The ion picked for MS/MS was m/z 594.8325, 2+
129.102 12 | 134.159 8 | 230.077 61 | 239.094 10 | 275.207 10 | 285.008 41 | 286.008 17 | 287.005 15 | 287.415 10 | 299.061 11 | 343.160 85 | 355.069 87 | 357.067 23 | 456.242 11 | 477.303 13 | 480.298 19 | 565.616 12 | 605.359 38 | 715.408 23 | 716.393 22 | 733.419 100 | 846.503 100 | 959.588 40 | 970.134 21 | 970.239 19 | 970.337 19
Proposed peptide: NDLIQQTTKK 99%
Modified residues: none
Chemical formula: C50H89N15O18
Calculated monoisotopic mass: 1187.6510 Da
Bonds covered: 6 of 9
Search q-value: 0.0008
Neutral mass: 1187.650 Da
Identified fragments: 129.102 y1-H2O; 230.077 b2; 275.207 y2; 343.160 b3; 456.242 b4; 477.303 y4; 480.298 y8(2+); 605.359 y5; 715.408 y6-H2O; 716.393 y6-NH3; 733.419 y6; 846.503 y7; 959.588 y8

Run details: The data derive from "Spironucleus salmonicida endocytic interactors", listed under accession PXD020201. In terms of species, the sample is from Spironucleus salmonicida. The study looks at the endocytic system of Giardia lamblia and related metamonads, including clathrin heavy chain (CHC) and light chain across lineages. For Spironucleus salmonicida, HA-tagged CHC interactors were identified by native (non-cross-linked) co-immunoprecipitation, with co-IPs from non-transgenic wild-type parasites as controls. Recorded for this sample: extract: native anti-HA co-immunoprecipitation eluate. Cleaved with trypsin. What were the spectra measured on? Orbitrap Fusion Lumos.